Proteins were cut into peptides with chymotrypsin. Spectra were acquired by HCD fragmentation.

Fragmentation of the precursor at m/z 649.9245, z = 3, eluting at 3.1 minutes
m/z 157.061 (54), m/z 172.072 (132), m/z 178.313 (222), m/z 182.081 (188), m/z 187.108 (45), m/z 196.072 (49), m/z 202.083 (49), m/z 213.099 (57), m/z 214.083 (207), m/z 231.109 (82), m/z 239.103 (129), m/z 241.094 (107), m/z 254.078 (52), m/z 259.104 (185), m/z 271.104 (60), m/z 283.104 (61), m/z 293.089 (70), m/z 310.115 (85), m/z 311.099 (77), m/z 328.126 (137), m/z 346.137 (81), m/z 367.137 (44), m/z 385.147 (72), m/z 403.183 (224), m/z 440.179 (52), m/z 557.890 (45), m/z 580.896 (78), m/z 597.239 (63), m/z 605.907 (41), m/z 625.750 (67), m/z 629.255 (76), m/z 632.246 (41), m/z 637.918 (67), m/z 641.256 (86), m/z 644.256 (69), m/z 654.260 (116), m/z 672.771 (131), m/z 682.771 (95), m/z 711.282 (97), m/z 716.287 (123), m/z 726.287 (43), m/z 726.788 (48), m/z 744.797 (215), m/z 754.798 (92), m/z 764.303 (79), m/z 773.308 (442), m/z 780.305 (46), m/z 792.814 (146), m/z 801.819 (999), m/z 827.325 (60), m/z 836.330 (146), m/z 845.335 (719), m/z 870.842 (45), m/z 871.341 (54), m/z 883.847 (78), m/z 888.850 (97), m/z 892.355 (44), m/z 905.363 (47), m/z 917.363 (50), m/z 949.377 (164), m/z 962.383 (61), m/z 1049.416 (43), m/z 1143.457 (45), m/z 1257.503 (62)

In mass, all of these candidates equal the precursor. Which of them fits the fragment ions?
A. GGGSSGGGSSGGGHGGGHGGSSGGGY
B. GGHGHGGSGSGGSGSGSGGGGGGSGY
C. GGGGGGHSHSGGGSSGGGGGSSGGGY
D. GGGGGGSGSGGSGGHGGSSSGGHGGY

A

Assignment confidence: very high, 99%
Fragment annotation: 172.07: b3, 182.08: y1, 202.08: GGS internal, 231.11: a4, 239.10: y2, 241.09: b4-H2O, 259.10: b4, 328.13: b5-H2O, 346.14: b5, 385.15: b6-H2O, 440.18: y5, 629.26: y16++, 641.26: y8, 654.26: b18++, 672.77: y17++, 682.77: b19++, 711.28: b20++, 716.29: y18++, 744.80: y19++, 754.80: b21++, 764.30: y20-H2O++, 773.31: y20++, 792.81: y21-H2O++, 801.82: y21++, 836.33: y22-H2O++, 845.34: y22++, 883.85: b25++, 888.85: y23++, 892.36: y11, 917.36: y24++, 949.38: y12, 1143.46: y14, 1257.50: y16